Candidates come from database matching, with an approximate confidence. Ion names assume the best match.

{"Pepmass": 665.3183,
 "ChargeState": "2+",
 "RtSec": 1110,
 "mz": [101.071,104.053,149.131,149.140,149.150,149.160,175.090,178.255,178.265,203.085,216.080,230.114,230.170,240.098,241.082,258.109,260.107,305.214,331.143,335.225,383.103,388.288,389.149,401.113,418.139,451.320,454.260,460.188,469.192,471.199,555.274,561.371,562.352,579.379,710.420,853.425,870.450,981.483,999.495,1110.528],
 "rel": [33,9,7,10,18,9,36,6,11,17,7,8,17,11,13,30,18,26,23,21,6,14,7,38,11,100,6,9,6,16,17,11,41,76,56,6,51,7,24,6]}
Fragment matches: 451.320 (y1) | 579.379 (y2) | 710.420 (y3) | 870.450 (y4) | 999.495 (y5) | 203.085 (b2) | 331.143 (b3) | 460.188 (b4) | 561.371 (y2-18) | 562.352 (y2-17) | 853.425 (y4-17) | 981.483 (y5-18) | 1110.528 (y6-17) | 555.274 (y6-18^2) | 175.090 (a2) | 230.114 (int. QE-28) | 240.098 (int. QE-18) | 258.109 (int. QE) | 260.107 (int. MQ) | 389.149 (int. MQE) | 418.139 (int. QEC(cam)) | 101.071 (imm(Q)) | 104.053 (imm(M)) | 305.214 (whole tag)
Top hit: AMQEC(cam)MQK(tmtpro) (near certain, 99%)
Modifications: carbamidomethylation on C5 and a TMTpro tag on K8
Bond coverage: 6 of 7
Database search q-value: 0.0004
Source protein: Mitochondrial intermembrane space import and assembly protein 40 (Chchd4, Q8VEA4)
Protein's organism: Mus musculus
Neutral mass: 1328.622 Da

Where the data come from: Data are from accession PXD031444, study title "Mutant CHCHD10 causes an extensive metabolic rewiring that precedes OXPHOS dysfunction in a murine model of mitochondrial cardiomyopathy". Sampled organism(s): Mus musculus. The sample: material: heart. The proteins had been digested by trypsin. Instrument: Orbitrap Fusion Lumos (fragmentation by HCD).